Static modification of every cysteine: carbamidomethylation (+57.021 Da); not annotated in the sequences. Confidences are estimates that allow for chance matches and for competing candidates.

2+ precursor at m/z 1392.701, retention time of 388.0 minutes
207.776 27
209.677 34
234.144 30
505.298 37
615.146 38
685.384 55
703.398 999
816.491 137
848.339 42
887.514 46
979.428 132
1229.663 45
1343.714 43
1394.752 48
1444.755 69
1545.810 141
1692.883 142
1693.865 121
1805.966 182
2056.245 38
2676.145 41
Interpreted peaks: y2 at 234.144, y5 at 505.298, y7-H2O at 685.384, y7 at 703.398, y8 at 816.491, b8-H2O at 848.339, y9 at 887.514, b9 at 979.428, y12 at 1229.663, y13 at 1343.714, y14 at 1444.755, y15 at 1545.810, y16 at 1692.883, y17 at 1805.966
Top hit: SSEFAETNILFTTNDVQALPTGTLSK [0.90]
Modifications: none
Monoisotopic mass: 2783.3865 Da
Cleavages seen: 11 of 25
Protein match: Translocon-associated protein subunit alpha (TRIADDRAFT_63858, B3RVF4)
Stretches of unproven order: S1-I9, D15-Q17, P20-T21, G22-L24, S25-K26

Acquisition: The sample derives from Trichoplax sp. H2. Recorded for this sample: material: whole animals. Enzymatic digestion was performed using trypsin. Acquisition: HCD on Q Exactive.